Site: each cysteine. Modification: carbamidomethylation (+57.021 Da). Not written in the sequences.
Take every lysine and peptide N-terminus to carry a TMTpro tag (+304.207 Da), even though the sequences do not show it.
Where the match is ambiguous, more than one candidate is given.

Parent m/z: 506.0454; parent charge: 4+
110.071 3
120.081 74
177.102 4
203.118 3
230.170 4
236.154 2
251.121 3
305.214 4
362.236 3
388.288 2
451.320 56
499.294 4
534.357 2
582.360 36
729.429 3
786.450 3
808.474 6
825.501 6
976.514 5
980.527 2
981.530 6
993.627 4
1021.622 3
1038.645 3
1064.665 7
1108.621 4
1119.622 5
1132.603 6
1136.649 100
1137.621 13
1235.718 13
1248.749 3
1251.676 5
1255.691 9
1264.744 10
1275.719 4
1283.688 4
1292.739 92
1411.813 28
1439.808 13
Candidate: GHGLRPVDVGFMK
Est. probability: 0.99
Mods: only the fixed ones
Error: -0.6 ppm
Intensity explained: 84%
Bonds covered: 9 of 12
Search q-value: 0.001
Peptide ends: one end was not made by the enzyme
Order not fixed by the main ion series: G3-R5, P6-V7
Fragment annotation:
1136.649 → b(8)
1292.739 → b(10)
120.081 → F immonium
451.320 → y(1)
582.360 → y(2)
1411.813 → a(11)
1439.808 → b(11)
1235.718 → b(9)
1264.744 → a(10)
825.501 → b(5)
808.474 → b(5)-NH3
1119.622 → b(8)-NH3
993.627 → a(7)
1275.719 → b(10)-NH3
305.214 → whole tag
499.294 → b(2)
110.071 → H immonium
362.236 → b(1)
729.429 → y(3)
1021.622 → b(7)
786.450 → y(4)

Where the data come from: Taxon: Rattus norvegicus. The sample: material: hippocampus; time: young adult (8 weeks old at start); tmt mix: ethanol gavage and water gavage rats; fraction: 13. The digestion used trypsin. The instrument used was Q Exactive HF.